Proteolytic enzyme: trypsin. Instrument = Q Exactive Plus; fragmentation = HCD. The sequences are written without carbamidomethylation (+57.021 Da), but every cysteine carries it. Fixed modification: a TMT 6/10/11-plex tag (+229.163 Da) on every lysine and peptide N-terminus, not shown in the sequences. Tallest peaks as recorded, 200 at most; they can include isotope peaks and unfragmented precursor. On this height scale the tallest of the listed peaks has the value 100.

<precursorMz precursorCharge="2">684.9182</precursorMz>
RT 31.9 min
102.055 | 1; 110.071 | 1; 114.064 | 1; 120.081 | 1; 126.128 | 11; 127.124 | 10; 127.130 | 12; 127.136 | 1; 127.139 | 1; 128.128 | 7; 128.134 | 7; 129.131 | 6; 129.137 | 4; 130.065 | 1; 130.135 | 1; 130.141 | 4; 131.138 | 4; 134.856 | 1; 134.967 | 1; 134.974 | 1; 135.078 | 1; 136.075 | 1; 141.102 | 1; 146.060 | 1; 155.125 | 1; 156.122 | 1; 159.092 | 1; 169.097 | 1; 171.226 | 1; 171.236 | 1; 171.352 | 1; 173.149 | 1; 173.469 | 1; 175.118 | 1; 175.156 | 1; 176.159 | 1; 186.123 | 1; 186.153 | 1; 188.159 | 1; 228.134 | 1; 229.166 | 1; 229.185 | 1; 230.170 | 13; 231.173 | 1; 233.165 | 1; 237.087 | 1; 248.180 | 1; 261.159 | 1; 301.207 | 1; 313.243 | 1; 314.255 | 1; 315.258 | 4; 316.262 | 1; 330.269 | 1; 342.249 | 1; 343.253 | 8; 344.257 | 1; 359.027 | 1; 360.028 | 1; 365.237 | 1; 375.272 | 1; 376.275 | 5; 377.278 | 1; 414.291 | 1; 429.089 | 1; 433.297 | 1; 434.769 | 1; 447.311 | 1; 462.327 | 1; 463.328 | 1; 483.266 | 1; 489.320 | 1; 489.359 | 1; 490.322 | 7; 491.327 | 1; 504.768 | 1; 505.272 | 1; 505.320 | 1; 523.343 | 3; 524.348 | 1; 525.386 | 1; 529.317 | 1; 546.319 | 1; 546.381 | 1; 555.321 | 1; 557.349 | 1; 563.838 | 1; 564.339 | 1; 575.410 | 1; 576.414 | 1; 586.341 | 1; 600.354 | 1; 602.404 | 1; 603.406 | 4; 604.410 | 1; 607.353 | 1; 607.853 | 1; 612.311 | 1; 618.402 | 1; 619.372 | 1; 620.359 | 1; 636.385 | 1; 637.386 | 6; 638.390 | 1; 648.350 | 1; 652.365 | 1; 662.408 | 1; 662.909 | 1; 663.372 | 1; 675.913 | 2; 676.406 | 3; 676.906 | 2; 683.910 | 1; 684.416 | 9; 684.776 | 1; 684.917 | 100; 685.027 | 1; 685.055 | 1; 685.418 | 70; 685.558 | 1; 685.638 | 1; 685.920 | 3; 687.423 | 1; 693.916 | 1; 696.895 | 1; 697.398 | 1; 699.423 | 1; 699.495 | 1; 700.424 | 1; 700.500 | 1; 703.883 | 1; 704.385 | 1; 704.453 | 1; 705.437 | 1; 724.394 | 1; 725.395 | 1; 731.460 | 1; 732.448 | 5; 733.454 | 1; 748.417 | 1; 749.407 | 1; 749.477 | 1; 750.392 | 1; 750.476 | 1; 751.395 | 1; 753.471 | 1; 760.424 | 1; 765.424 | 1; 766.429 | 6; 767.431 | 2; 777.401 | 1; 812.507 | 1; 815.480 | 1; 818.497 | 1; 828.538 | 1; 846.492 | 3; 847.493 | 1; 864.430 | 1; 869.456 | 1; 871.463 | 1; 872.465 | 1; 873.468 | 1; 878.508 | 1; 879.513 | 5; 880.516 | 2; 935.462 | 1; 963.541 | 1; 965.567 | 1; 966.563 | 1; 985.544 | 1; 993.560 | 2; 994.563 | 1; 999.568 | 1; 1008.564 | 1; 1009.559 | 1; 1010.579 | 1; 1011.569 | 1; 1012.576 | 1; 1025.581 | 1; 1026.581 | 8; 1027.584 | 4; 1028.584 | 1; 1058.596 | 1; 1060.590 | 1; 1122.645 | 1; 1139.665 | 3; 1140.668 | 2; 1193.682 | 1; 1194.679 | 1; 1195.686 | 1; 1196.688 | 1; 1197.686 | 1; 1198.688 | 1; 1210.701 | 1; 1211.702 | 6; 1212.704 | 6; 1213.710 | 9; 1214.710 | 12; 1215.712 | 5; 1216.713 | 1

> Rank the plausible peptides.
LFLENFK
Conf.: 0.99

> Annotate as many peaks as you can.
| m/z | ion |
|---|---|
| 376.275 | y1 |
| 523.343 | y2 |
| 637.386 | y3 |
| 766.429 | y4 |
| 879.513 | y5 |
| 1026.581 | y6 |
| 343.253 | b1 |
| 490.322 | b2 |
| 603.406 | b3 |
| 732.448 | b4 |
| 846.492 | b5 |
| 993.560 | b6 |
| 619.372 | y3-H2O |
| 620.359 | y3-NH3 |
| 748.417 | y4-H2O |
| 749.407 | y4-NH3 |
| 1008.564 | y6-H2O |
| 1009.559 | y6-NH3 |
| 315.258 | a1 |
| 462.327 | a2 |
| 575.410 | a3 |
| 704.453 | a4 |
| 818.497 | a5 |
| 965.567 | a6 |
| 675.913 | parent-H2O++ |
| 676.406 | parent-NH3++ |
| 684.917 | parent++ |
| 233.165 | int. FL-CO |
| 261.159 | int. FL |
| 102.055 | immonium E |
| 120.081 | immonium F |
| 230.170 | cleaved tag |
| 126.128 | tag reporter |
| 127.124 | tag reporter |
| 127.130 | tag reporter |
| 127.136 | tag reporter |
| 127.139 | tag reporter |
| 128.128 | tag reporter |
| 128.134 | tag reporter |
| 129.131 | tag reporter |
| 129.137 | tag reporter |
| 130.135 | tag reporter |
| 130.141 | tag reporter |
| 131.138 | tag reporter |
| 231.173 | cleaved tag isotope |
| 316.262 | a1 isotope |
| 344.257 | b1 isotope |
| 377.278 | y1 isotope |
| 463.328 | a2 isotope |
| 491.327 | b2 isotope |
| 524.348 | y2 isotope |
| 576.414 | a3 isotope |
| 604.410 | b3 isotope |
| 638.390 | y3 isotope |
| 676.906 | parent-NH3++ isotope |
| 685.418 | parent++ isotope |
| 685.920 | parent++ 2nd isotope |
| 733.454 | b4 isotope |
| 767.431 | y4 isotope |
| 847.493 | b5 isotope |
| 880.516 | y5 isotope |
| 966.563 | a6 isotope |
| 994.563 | b6 isotope |
| 1027.584 | y6 isotope |
| 1028.584 | y6 2nd isotope |

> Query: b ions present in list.
b1, b2, b3, b4, b5 and b6.

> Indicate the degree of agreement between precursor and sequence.
The error is 0.0 ppm, given a calculated m/z of 684.9182.

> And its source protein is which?
Phosphoenolpyruvate carboxykinase (ATP) (CTHT_0044390, G0S935, Chaetomium thermophilum), residues 571 to 577; the same sequence is also encoded elsewhere (other genes: 2).

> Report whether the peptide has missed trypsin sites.
None.